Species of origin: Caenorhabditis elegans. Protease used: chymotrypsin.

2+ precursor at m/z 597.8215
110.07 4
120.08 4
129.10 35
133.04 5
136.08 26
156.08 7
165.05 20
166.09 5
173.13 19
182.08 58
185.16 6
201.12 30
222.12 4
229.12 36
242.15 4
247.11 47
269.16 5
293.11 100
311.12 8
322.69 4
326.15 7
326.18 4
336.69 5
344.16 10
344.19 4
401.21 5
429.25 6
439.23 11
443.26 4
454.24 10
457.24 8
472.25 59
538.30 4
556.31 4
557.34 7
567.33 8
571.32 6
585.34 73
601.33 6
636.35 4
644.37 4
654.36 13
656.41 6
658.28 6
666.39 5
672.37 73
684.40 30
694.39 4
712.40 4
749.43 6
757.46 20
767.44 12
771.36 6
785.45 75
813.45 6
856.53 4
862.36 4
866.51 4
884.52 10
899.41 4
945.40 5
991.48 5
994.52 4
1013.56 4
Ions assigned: 182.08 = y1; 311.12 = y2; 994.52 = y10; 201.12 = b2; 443.26 = b5; 601.33 = b7; 672.37 = b8; 336.69 = b8++; 785.45 = b9; 884.52 = b10; 1013.56 = b11; 293.11 = y2-H2O; 654.36 = b8-H2O; 767.44 = b9-H2O; 866.51 = b10-H2O; 173.13 = a2; 644.37 = a8; 757.46 = a9; 856.53 = a10; 229.12 = int(VE); 242.15 = int(GAI); 344.19 = int(KGGT); 136.08 = imm(Y)
Ranking:
1. TVKGGTGAIVEY [near certain, 99%]
Modifications: none; Calculated monoisotopic mass: 1193.6292 Da; Mass error: -0.6 ppm; Intensity explained: 53%; Cleavages seen: 7 of 11; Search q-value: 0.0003; Protein match: Probable aconitate hydratase, mitochondrial (aco-2, P34455); Protein's organism: Caenorhabditis elegans; Neutral mass: 1193.628 Da; Stretches of unproven order: T1-V2, K3-G5, T6-G7